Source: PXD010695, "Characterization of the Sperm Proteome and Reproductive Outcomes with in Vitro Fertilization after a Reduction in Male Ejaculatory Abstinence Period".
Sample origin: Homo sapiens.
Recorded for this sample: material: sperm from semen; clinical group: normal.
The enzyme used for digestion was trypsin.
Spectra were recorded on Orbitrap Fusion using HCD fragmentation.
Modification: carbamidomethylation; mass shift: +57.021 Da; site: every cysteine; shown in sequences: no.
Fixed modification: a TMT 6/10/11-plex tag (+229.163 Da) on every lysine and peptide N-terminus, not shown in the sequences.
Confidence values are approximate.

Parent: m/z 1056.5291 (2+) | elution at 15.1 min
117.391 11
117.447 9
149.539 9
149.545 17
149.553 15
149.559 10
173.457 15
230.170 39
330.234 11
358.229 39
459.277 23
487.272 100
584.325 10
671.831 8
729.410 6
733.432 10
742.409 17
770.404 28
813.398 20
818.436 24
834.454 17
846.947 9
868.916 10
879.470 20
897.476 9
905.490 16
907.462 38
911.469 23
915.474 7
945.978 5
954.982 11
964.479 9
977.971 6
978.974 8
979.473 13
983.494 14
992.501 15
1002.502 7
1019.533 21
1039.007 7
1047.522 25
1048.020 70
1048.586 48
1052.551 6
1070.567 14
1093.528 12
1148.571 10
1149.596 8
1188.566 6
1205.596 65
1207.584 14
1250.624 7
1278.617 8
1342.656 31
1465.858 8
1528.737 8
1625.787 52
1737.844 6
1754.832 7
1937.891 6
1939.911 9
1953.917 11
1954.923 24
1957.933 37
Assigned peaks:
m/z 230.170: tag ion
m/z 330.234: a1
m/z 358.229: b1
m/z 459.277: a2
m/z 487.272: b2
m/z 584.325: b3
m/z 671.831: y11++
m/z 742.409: a4
m/z 770.404: b4
m/z 813.398: y13++
m/z 818.436: b10++
m/z 834.454: y6
m/z 846.947: b11++
m/z 868.916: y14-H2O++
m/z 879.470: a5
m/z 905.490: y7
m/z 907.462: b5
m/z 911.469: b12++
m/z 945.978: b13-H2O++
m/z 954.982: b13++
m/z 964.479: b6
m/z 983.494: b14++
m/z 1002.502: y8-NH3
m/z 1019.533: y8
m/z 1047.522: prec-H2O++
m/z 1048.020: prec-NH3++
m/z 1093.528: b7
m/z 1148.571: y9
m/z 1188.566: y10-NH3
m/z 1205.596: y10
m/z 1278.617: b9
m/z 1342.656: y11
m/z 1528.737: y12
m/z 1625.787: y13
m/z 1754.832: y14
Top candidate: QEPWHGENAKGESGQ - almost certain, 99%
Chemical formula: C85[13C]8H140N24[15N]2O30; Calculated mass: 2111.0438 Da; Cleavages seen: 14 of 14; Taxon: Homo sapiens; Neutral mass: 2111.044 Da; Residues whose order the peaks leave open: none